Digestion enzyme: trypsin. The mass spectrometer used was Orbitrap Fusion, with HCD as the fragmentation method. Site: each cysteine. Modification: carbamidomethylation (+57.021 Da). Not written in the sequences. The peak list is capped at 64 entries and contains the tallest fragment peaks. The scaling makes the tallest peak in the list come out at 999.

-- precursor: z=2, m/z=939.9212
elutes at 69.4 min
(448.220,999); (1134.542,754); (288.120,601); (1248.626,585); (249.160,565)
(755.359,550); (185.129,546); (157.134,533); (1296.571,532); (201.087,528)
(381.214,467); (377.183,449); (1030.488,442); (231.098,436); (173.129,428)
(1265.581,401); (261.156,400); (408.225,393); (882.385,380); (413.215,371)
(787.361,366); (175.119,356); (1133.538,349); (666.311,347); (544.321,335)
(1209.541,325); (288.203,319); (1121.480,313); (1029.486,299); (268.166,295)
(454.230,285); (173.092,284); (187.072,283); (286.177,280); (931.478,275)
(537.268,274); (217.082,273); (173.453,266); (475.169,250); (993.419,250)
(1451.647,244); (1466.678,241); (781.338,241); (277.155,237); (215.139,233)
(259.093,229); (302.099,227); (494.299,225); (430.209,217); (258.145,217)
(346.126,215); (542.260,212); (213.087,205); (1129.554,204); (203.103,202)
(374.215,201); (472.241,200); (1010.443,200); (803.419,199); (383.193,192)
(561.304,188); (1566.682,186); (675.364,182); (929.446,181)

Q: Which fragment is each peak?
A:
mz,ion
175.119,y1
374.215,y3
544.321,y5
675.364,y6
803.419,y7
931.478,y8
1133.538,y10
201.087,b2
1029.486,y9-NH3
173.092,a2
286.177,a3

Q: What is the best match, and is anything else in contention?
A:
  AEIDGEMSDQQMGLQAR (99%)

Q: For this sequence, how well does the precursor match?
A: The calculated m/z comes out at 939.9197, for an error of +1.6 ppm.

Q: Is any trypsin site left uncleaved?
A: Missed sites: 0.

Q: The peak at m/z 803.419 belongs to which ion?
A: The peak at m/z 803.419 belongs to y7, i.e. the last 7 residues (QMGLQAR), charge 1+.